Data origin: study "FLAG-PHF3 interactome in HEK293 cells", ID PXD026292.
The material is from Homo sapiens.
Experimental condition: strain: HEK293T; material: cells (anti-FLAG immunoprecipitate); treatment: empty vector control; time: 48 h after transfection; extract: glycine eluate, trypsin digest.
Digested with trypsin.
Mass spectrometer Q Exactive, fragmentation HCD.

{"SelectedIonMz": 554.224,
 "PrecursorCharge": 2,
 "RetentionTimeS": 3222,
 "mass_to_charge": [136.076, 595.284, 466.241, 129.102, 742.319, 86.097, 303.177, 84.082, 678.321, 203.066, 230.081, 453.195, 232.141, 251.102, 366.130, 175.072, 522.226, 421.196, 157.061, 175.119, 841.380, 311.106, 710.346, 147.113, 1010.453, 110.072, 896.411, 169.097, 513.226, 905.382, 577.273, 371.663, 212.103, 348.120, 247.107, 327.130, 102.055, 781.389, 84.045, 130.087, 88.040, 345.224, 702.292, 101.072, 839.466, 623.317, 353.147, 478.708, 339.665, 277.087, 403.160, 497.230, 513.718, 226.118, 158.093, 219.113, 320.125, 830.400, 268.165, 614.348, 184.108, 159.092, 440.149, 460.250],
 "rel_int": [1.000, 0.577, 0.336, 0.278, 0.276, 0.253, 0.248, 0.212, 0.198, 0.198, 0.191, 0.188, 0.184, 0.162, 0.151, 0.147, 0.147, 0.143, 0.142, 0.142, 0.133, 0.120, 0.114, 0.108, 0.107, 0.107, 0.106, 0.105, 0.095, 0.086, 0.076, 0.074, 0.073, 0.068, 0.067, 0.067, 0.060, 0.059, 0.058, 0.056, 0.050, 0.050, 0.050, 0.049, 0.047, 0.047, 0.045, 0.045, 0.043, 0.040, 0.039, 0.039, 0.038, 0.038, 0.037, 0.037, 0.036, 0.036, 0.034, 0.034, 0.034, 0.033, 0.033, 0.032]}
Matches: {"SDYM[+15.9949]EYAGR": "almost certain"}
PTMs: oxidation on M4
Elemental formula: C46H66N12O18S
Monoisotopic mass: 1106.4339 Da
Share of listed intensity explained: 61%
Bond coverage: 7 of 8
Source protein: UDP-N-acetylglucosamine transferase subunit ALG13 (ALG13, Q9NP73)
Location: 483-491
Measured neutral mass: 1106.433 Da
Peak annotations:
  175.119 y1
  232.141 y2
  303.177 y3
  466.241 y4
  595.284 y5
  742.319 y6
  371.663 y6++
  905.382 y7
  453.195 y7++
  203.066 b2
  366.130 b3
  158.093 y1-NH3
  577.273 y5-H2O
  678.321 y6-CH4SO
  339.665 y6-CH4SO++
  841.380 y7-CH4SO
  421.196 y7-CH4SO++
  348.120 b3-H2O
  175.072 a2
  522.226 precursor-CH4SO++
  277.087 internal M[+15.9949]E
  311.106 internal YM[+15.9949]
  440.149 internal YM[+15.9949]E
  84.045 immonium E-H2O
  88.040 immonium D
  102.055 immonium E
  136.076 immonium Y